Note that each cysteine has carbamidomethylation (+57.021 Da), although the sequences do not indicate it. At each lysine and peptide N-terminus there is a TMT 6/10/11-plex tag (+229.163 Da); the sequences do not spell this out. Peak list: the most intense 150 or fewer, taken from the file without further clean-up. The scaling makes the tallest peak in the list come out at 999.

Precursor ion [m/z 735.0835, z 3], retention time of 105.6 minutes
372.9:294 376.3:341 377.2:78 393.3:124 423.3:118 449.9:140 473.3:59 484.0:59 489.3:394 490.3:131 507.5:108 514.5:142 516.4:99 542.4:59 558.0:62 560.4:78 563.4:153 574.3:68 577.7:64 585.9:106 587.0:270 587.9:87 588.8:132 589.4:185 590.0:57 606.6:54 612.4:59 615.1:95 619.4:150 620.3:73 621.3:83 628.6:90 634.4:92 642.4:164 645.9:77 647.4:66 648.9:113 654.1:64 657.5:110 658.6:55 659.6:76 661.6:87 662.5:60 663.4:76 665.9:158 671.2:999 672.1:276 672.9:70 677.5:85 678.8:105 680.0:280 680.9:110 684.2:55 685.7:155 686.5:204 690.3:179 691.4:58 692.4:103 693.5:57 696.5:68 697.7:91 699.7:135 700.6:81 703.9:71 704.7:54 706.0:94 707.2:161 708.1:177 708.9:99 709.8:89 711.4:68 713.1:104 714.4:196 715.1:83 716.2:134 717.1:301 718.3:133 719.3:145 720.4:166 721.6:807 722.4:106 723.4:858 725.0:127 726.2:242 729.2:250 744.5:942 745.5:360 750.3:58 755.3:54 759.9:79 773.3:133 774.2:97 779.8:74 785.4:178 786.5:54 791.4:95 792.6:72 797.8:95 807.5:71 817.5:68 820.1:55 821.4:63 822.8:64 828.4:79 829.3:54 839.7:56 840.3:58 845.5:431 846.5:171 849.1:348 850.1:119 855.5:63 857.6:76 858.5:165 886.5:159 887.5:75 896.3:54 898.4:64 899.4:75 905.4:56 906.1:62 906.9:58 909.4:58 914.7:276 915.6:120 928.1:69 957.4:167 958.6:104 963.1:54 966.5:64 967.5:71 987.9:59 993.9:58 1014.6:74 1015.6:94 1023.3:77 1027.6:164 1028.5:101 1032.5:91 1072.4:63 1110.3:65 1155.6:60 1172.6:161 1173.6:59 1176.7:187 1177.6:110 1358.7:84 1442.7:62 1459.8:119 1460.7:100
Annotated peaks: [(376.3, "y1"), (489.3, "y2"), (560.4, "y3"), (647.4, "y4"), (744.5, "y5"), (372.9, "y5²⁺"), (845.5, "y6"), (716.2, "y12²⁺"), (773.3, "b4"), (886.5, "b5"), (957.4, "b6"), (1172.6, "b9"), (1358.7, "b10"), (680.0, "b10²⁺"), (1459.8, "b11"), (914.7, "b15²⁺"), (671.2, "b10-H2O²⁺"), (721.6, "b11-H2O²⁺"), (849.1, "b14-H2O²⁺"), (587.0, "b9²⁺ or y9-NH3²⁺"), (729.2, "prec-H2O³⁺"), (377.2, "y1 iso1"), (490.3, "y2 iso1"), (745.5, "y5 iso1"), (846.5, "y6 iso1"), (887.5, "b5 iso1"), (958.6, "b6 iso1"), (1173.6, "b9 iso1"), (1460.7, "b11 iso1")]
Shortlist:
1. N(+0.98)LEWIAGGTWTPSALK [95%]
PTMs: deamidation on N1
Calculated monoisotopic mass: 2202.2091 Da
Share of listed intensity explained: 38%
Bond coverage: 10 of 15
Organism: Homo sapiens
Precursor neutral mass: 2202.229 Da

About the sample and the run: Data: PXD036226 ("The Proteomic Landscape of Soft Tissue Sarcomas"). Sample: Homo sapiens. Sample details: material: formalin-fixed paraffin-embedded tumour tissue; clinical group: soft tissue sarcoma; mixed: 10 sarcoma patient samples plus pooled reference; fraction: high-pH fraction 04. Enzyme: trypsin. For these measurements the instrument was Orbitrap Fusion Lumos and fragmentation was done by CID. Fragments were measured at unit resolution, so match them within 0.5 m/z.